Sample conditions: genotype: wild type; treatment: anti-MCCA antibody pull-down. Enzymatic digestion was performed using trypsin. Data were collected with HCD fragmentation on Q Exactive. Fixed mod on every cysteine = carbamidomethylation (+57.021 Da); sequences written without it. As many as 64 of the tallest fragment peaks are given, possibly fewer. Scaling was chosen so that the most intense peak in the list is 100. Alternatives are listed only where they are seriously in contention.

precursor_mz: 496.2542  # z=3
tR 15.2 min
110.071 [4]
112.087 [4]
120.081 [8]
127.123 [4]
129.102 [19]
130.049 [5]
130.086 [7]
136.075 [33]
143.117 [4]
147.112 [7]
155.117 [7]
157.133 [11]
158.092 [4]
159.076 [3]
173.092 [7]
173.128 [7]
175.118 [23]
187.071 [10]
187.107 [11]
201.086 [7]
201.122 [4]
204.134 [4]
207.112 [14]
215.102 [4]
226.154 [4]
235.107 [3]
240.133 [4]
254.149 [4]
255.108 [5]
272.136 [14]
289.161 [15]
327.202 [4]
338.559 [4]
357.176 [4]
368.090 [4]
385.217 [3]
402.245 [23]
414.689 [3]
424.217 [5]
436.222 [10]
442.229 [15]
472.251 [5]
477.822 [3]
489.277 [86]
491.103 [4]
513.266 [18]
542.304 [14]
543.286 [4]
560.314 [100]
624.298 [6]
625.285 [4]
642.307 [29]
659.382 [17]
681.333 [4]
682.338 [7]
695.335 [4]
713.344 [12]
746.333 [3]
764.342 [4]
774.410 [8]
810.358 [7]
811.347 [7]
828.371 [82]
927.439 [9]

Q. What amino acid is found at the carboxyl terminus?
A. R, arginine.

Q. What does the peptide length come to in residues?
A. Its length is 14 residues.

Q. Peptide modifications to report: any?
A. Yes, the peptide has an acetaldehyde adduct on the N-terminus.

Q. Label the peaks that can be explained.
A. 175.12 is y1, 289.16 is y2, 402.25 is y3, 489.28 is y4, 560.31 is y5, 659.38 is y6, 774.41 is y7, 155.12 is b1, 226.15 is b2, 327.20 is b3, 442.23 is b4, 513.27 is b5, 642.31 is b6, 713.34 is b7, 357.18 is b7++, 828.37 is b8, 414.69 is b8++, 927.44 is b9, 158.09 is y1-NH3, 272.14 is y2-NH3, 385.22 is y3-NH3, 472.25 is y4-NH3, 542.30 is y5-H2O, 543.29 is y5-NH3, 424.22 is b4-H2O, 624.30 is b6-H2O, 625.29 is b6-NH3, 695.34 is b7-H2O, 810.36 is b8-H2O, 811.35 is b8-NH3, 127.12 is a1, 159.08 is int. AS, 173.09 is int. AT, 173.13 is int. SL-CO, 187.07 is int. DA, 187.11 is int. DV-CO, 201.09 is int. AE, 201.12 is int. SL, 215.10 is int. DV, 112.09 is Imm-R-NH3

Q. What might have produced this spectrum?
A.
#1 [Delta:H(2)C(2)]-KATDAEADVASLNR 0.90

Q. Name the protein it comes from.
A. Tropomyosin beta chain (Tpm2, P58774), residues 77 to 90 (not unique: other genes encoding it, 1).